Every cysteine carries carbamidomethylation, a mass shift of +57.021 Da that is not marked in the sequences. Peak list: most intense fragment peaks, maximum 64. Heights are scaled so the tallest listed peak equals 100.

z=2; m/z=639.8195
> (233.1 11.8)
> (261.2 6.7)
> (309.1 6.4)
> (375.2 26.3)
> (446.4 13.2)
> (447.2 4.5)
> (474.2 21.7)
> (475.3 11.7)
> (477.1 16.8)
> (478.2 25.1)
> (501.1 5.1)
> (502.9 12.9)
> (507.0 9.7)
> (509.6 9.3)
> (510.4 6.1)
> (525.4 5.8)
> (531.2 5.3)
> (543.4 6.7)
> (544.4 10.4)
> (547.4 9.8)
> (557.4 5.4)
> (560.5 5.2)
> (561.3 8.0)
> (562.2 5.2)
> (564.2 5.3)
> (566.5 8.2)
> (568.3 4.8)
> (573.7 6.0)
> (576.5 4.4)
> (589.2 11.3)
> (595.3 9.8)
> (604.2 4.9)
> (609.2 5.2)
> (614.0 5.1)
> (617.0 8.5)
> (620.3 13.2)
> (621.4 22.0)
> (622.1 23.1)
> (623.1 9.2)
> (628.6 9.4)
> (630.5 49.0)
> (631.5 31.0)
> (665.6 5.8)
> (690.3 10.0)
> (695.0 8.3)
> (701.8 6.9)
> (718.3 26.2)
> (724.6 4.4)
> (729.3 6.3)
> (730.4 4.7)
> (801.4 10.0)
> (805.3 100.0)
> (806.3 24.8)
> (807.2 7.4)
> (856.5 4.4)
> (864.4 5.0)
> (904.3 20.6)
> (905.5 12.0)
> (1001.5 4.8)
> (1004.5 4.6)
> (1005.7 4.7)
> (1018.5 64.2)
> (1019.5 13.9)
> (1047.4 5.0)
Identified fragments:
y7: 805.3
y9: 1018.5
precursor-H2O^2: 630.5
b3: 375.2
y6: 718.3
y7 13C: 806.3
b4: 474.2
y8: 904.3
y9 13C: 1019.5
y8 13C: 905.5
a2: 233.1
y5: 589.2
b6: 690.3
b7-H2O: 801.4
y10^2: 566.5
b5: 561.3
b2: 261.2
b9: 1047.4
y9-NH3: 1001.5
Proposed sequence: FINVSEEDIGR
Est. probability: 0.99
Calculated mass: 1277.6252 Da
Precursor error: -0.6 ppm
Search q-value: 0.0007
Source protein: NmrA-like domain-containing protein (KP509_07G010600, A0A8T2UBW9)
Residues: 184-194
Observed mass: 1277.624 Da
Order not shown by the fragments: E7-I9, G10-R11

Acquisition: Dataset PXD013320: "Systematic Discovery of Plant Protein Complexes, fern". Material from Ceratopteris richardii was analysed. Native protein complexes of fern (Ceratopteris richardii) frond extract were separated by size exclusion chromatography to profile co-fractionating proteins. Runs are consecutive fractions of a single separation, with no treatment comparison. The sample: run type: fraction series; material: frond extract; extract: native extract, size exclusion chromatography. Protease used: trypsin. The mass spectrometer was Orbitrap Fusion. Fragments were measured at unit resolution, so match them within 0.5 m/z.